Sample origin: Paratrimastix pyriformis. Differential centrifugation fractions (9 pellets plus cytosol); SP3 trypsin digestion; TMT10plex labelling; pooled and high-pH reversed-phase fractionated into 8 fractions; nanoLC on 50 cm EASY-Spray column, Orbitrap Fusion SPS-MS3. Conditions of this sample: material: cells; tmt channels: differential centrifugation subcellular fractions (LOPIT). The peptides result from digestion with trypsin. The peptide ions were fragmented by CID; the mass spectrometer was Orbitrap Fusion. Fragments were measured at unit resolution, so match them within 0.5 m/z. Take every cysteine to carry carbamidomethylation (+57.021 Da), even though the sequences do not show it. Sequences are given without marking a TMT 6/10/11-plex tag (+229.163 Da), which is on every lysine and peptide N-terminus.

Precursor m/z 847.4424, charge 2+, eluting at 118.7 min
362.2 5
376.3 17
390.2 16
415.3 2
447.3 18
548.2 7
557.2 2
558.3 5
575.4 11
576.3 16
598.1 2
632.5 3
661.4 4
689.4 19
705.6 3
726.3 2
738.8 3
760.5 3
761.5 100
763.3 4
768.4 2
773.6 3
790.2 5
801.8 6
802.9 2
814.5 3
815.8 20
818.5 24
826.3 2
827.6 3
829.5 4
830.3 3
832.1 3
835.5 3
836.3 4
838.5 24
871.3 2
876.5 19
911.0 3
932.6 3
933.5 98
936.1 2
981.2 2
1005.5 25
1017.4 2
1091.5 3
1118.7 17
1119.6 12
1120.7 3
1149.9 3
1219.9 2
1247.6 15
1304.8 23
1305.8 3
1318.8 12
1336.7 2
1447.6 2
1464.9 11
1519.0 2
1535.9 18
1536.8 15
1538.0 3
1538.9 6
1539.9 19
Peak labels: 376.3 -> y1 +K; 447.3 -> y2 +A; 575.4 -> y3 +Q; 761.5 -> y4 +W; 876.5 -> y5 +D; 1005.5 -> y6 +E; 1118.7 -> y7 +L; 1304.8 -> y8 +W; 390.2 -> b1 +C; 576.3 -> b2 +W; 689.4 -> b3 +L; 818.5 -> b4 +E; 933.5 -> b5 +D; 1119.6 -> b6 +W; 1247.6 -> b7 +Q; 1318.8 -> b8 +A; 558.3 -> b2-H2O; 362.2 -> a1; 661.4 -> a3; 1091.5 -> a6; 838.5 -> precursor-H2O^2+; 1120.7 -> b6 M+1; 1305.8 -> y8 M+1
Rank 1: CWLEDWQAK [0.99]
Modified residues: only the fixed ones | Chemical formula: C72[13C]8H118N16[15N]2O20S | Calculated mass: 1692.8700 Da | Precursor mass error: +0.2 ppm | Intensity explained: 72% | Source protein: Uncharacterized protein (PAPYR_5847, A0ABQ8UGS9) | Position in protein: 56-64 | Species: Paratrimastix pyriformis | Observed mass: 1692.870 Da | Residues the ladder does not order: none